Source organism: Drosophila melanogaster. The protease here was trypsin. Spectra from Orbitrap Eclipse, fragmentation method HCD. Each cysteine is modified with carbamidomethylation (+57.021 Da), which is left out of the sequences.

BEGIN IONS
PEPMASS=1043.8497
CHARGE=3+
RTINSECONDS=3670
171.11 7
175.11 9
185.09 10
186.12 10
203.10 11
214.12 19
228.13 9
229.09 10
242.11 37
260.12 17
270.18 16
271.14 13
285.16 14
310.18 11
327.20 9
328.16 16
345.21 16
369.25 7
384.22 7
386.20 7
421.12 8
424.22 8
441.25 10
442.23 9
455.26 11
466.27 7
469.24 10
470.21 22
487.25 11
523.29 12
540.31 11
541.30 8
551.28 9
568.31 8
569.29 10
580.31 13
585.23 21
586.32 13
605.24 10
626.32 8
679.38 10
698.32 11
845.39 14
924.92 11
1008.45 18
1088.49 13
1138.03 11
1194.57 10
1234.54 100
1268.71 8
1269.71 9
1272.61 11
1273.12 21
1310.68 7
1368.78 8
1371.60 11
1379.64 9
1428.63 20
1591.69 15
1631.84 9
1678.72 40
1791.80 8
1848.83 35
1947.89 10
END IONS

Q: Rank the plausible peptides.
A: TTGLNVGVLVNNVGISYGHPEYFLDCYK, 99%

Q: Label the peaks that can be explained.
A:
ion	m/z
y2	310.18
y3	470.21
y4	585.23
y5	698.32
y6	845.39
y7	1008.45
y9	1234.54
y10	1371.60
y11	1428.63
y12	1591.69
y13	1678.72
y14	1791.80
y15	1848.83
y15++	924.92
y16	1947.89
y18++	1088.49
y19++	1138.03
y20++	1194.57
y22++	1272.61
b2	203.10
b3	260.12
b5	487.25
b6	586.32
b2-H2O	185.09
b3-H2O	242.11
b5-H2O	469.24
b6-H2O	568.31
b6-NH3	569.29
b7-NH3	626.32
a2	175.11
internal-GL	171.11
internal-NV-CO	186.12
internal-NV	214.12
internal-LN	228.13
internal-NN	229.09
internal-GVL	270.18
internal-NVG	271.14
internal-GLN	285.16
internal-LNV	327.20
internal-VNN	328.16
internal-VGVL	369.25
internal-GLNV	384.22
internal-TGLN	386.20
internal-YFL	424.22
internal-LVNN	441.25
y22++ isotope	1273.12

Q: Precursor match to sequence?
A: A theoretical m/z of 1043.8499 puts the error at -0.1 ppm.

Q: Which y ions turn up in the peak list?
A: y2, y3, y4, y5, y6, y7, y9, y10, y11, y12, y13, y14, y15, y16, y18, y19, y20 and y22.

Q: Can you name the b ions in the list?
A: b2, b3, b5 and b6.